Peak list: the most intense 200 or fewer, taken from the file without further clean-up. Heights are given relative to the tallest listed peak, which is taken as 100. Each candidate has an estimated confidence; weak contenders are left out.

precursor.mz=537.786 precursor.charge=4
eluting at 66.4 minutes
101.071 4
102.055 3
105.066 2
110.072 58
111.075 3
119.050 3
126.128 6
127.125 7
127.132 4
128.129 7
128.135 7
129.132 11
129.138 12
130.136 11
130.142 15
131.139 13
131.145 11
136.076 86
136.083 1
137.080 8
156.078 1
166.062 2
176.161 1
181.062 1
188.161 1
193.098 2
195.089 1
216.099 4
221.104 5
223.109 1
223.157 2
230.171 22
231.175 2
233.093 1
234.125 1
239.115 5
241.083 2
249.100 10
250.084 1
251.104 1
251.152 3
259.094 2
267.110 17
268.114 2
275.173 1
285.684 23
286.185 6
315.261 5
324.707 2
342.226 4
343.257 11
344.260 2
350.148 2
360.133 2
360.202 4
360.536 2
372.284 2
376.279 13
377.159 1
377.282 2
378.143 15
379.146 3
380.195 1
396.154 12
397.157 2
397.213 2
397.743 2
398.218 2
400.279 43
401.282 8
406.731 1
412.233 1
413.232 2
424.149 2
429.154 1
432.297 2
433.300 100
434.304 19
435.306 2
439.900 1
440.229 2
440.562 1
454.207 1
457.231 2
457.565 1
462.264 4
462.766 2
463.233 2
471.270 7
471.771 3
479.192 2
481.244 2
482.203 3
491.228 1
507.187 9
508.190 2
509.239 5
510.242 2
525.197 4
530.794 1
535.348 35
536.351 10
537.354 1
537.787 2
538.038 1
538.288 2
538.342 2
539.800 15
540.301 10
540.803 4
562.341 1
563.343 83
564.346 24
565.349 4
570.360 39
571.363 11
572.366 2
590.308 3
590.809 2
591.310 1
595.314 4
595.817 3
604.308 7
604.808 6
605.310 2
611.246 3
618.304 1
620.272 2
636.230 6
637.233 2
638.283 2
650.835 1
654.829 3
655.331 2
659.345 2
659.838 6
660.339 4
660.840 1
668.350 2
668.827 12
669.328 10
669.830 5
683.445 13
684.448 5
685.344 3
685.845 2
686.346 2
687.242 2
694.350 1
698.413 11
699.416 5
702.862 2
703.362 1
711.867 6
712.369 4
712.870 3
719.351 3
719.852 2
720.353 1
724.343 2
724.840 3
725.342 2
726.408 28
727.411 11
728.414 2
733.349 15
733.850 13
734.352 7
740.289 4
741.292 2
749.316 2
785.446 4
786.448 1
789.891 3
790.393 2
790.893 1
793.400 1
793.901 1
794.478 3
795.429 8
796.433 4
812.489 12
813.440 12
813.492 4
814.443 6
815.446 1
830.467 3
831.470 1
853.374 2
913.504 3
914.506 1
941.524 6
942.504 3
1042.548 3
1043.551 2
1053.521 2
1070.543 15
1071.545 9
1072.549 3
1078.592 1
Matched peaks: 376.279 [y1] | 433.300 [y2] | 570.360 [y3] | 285.684 [y3(2+)] | 683.445 [y4] | 342.226 [y4(2+)] | 812.489 [y5] | 941.524 [y6] | 471.270 [y6(2+)] | 1078.592 [y7] | 539.800 [y7(2+)] | 360.202 [y7(3+)] | 668.350 [y9(2+)] | 711.867 [y10(2+)] | 793.400 [y11(2+)] | 343.257 [b1] | 400.279 [b2] | 563.343 [b3] | 726.408 [b4] | 813.440 [b5] | 1070.543 [b7] | 604.308 [b8(2+)] | 668.827 [b9(2+)] | 733.349 [b10(2+)] | 789.891 [b11(2+)] | 794.478 [y5-H2O] | 397.743 [y5-H2O(2+)] | 462.264 [y6-H2O(2+)] | 530.794 [y7-H2O(2+)] | 595.314 [y8-H2O(2+)] | 659.345 [y9-H2O(2+)] | 659.838 [y9-NH3(2+)] | 702.862 [y10-H2O(2+)] | 795.429 [b5-H2O] | 1053.521 [b7-NH3] | 724.343 [b10-H2O(2+)] | 724.840 [b10-NH3(2+)] | 315.261 [a1] | 372.284 [a2] | 535.348 [a3] | 698.413 [a4] | 785.446 [a5] | 1042.548 [a7] | 537.787 [parent(4+)] | 195.089 [HG internal] | 216.099 [SQ internal] | 223.109 [YS-CO internal] | 223.157 [LH-CO internal] | 233.093 [YS-H2O internal] | 239.115 [EH-CO internal] | 241.083 [EE-H2O internal] | 249.100 [EH-H2O internal] | 251.104 [YS internal] | 251.152 [LH internal] | 259.094 [EE internal] | 267.110 [EH internal] | 378.143 [EHE-H2O internal] | 380.195 [ELH internal] | 396.154 [EHE internal] | 482.203 [SQEH internal] | 509.239 [HEEL internal] | 525.197 [EHEE internal] | 101.071 [imm. Q] | 102.055 [imm. E] | 110.072 [imm. H] | 136.076 [imm. Y] | 230.171 [whole tag] | 126.128 [tag reporter] | 127.125 [tag reporter] | 127.132 [tag reporter] | 128.129 [tag reporter] | 128.135 [tag reporter] | 129.132 [tag reporter] | 129.138 [tag reporter] | 130.136 [tag reporter] | 130.142 [tag reporter] | 131.139 [tag reporter] | 131.145 [tag reporter] | 111.075 [imm. H+i] | 137.080 [imm. Y+i] | 231.175 [whole tag+i] | 268.114 [EH internal+i] | 286.185 [y3(2+)+i] | 344.260 [b1+i] | 360.536 [y7(3+)+i] | 377.282 [y1+i] | 379.146 [EHE-H2O internal+i] | 397.157 [EHE internal+i] | 401.282 [b2+i] | 434.304 [y2+i] | 435.306 [y2+2i] | 462.766 [y6-H2O(2+)+i] | 471.771 [y6(2+)+i] | 510.242 [HEEL internal+i] | 536.351 [a3+i] | 537.354 [a3+2i] | 538.038 [parent(4+)+i] | 538.288 [parent(4+)+2i] | 540.301 [y7(2+)+i] | 540.803 [y7(2+)+2i] | 564.346 [b3+i] | 565.349 [b3+2i] | 571.363 [y3+i] | 572.366 [y3+2i] | 595.817 [y8-H2O(2+)+i] | 604.808 [b8(2+)+i] | 605.310 [b8(2+)+2i] | 660.339 [y9-NH3(2+)+i] | 660.840 [y9-NH3(2+)+2i] | 669.328 [b9(2+)+i] | 669.830 [b9(2+)+2i] | 684.448 [y4+i] | 699.416 [a4+i] | 703.362 [y10-H2O(2+)+i] | 712.369 [y10(2+)+i] | 712.870 [y10(2+)+2i] | 725.342 [b10-NH3(2+)+i] | 727.411 [b4+i] | 728.414 [b4+2i] | 733.850 [b10(2+)+i] | 734.352 [b10(2+)+2i] | 786.448 [a5+i] | 790.393 [b11(2+)+i] | 790.893 [b11(2+)+2i] | 793.901 [y11(2+)+i] | 796.433 [b5-H2O+i] | 813.492 [y5+i] | 814.443 [b5+i] | 815.446 [b5+2i] | 1043.551 [a7+i] | 1071.545 [b7+i] | 1072.549 [b7+2i]
ID: [TMT6plex]-LGYYSQEHEELHGK[TMT6plex]
Certainty: 0.99
Mods: a TMT 6/10/11-plex tag on the N-terminus and a TMT 6/10/11-plex tag on K14
Chemical formula: C91[13C]8H148N22[15N]2O29
Calculated mass: 2147.1053 Da
Protein's organism: Desulfitobacterium hafniense
Neutral mass: 2147.115 Da

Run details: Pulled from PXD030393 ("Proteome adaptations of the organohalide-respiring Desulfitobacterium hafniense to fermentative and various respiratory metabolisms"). Source organism: Desulfitobacterium hafniense DCB-2. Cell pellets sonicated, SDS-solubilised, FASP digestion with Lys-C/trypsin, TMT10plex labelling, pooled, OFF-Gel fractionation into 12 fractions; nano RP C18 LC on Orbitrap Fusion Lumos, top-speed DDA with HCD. Sample conditions: strain: DCB-2; material: cells; extract: OFF-Gel peptide fraction; fraction: 05. Proteins were cut into peptides with trypsin. Spectra from Orbitrap Fusion Lumos, fragmentation method HCD.